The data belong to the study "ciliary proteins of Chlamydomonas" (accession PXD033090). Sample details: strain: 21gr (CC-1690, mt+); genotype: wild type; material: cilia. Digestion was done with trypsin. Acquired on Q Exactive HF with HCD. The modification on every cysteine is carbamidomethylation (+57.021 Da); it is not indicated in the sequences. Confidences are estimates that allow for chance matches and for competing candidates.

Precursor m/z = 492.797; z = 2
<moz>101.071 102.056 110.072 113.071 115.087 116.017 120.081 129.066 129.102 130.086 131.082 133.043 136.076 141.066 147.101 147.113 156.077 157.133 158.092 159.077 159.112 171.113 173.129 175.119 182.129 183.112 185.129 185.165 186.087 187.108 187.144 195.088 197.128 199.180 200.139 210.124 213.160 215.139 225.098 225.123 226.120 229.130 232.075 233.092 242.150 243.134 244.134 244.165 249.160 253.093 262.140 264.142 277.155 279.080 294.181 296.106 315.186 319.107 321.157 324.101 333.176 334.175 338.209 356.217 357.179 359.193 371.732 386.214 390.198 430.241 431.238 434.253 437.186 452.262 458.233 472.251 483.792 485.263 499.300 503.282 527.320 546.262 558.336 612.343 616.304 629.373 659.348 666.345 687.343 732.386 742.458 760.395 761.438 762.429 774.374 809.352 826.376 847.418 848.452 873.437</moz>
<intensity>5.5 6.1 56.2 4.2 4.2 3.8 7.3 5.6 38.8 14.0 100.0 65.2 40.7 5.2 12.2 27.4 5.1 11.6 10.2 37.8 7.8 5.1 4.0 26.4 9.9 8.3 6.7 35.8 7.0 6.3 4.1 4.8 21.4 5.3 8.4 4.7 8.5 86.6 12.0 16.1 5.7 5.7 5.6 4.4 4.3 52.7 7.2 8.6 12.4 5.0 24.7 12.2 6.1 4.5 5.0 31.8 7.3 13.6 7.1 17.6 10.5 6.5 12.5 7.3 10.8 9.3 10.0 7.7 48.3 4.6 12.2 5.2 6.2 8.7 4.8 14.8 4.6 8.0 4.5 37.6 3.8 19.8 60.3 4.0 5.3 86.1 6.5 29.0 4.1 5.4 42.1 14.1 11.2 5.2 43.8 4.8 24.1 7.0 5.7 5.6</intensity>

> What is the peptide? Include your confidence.
ELLAGTRPK [99%]

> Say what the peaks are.
102.06 is a1, 129.10 is y1-H2O, 130.09 is y1-NH3, 147.11 is y1, 215.14 is a2, 225.12 is b2-H2O, 242.15 is LAG internal, 243.13 is b2, 244.17 is y2, 315.19 is y6 2+, 338.21 is b3-H2O, 356.22 is b3, 371.73 is y7 2+, 386.21 is AGTR internal, 483.79 is precursor-H2O 2+, 558.34 is y5, 612.34 is y6-NH3, 629.37 is y6, 742.46 is y7

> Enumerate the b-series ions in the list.
b2 and b3.

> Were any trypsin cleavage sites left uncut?
Missed sites: 0.